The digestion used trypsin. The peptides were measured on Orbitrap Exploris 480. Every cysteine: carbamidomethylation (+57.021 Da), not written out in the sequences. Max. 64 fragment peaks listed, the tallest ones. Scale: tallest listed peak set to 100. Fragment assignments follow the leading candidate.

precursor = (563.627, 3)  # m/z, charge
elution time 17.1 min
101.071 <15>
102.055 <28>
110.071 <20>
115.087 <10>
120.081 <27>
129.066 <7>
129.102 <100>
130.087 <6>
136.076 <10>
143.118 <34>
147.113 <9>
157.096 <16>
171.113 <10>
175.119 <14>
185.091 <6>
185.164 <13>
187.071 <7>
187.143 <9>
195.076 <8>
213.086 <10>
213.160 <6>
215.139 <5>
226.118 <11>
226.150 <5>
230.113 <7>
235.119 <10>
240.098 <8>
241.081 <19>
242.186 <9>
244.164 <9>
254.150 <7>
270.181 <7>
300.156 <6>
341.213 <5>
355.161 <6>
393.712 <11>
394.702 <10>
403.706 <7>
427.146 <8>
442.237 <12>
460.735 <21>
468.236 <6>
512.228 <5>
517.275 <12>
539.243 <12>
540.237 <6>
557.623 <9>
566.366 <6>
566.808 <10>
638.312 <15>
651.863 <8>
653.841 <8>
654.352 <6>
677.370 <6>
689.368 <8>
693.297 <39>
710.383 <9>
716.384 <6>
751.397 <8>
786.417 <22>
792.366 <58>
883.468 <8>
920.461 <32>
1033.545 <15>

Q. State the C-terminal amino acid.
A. The residue is arginine (R).

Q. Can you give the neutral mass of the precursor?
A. The value is 1687.859 Da, the product of (m/z − 1.00728) and 3.

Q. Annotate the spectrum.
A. 175.12 [y1 +R], 693.30 [y5], 792.37 [y6 +V], 920.46 [y7 +K], 460.74 [y7++], 1033.55 [y8 +L], 517.28 [y8++], 566.81 [y9++ +V], 651.86 [y11++ +GI], 716.38 [y12++ +E], 240.10 [b2-H2O], 241.08 [b2-NH3], 427.15 [b4-NH3], 539.24 [b5-H2O], 638.31 [b6-H2O], 751.40 [b7-H2O], 101.07 [a1], 230.11 [a2], 557.62 [precursor-H2O+++], 270.18 [internal GIV], 300.16 [internal EGI], 102.06 [imm(E)]

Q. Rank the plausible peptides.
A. QEEGIVLKVECTQR
Reliability: 0.99
Could also be: none

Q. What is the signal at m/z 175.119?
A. The peak at m/z 175.119 is y1: the last residue (R), charge 1+.

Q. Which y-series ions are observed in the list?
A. y1, y5, y6, y7, y8, y9, y11 and y12.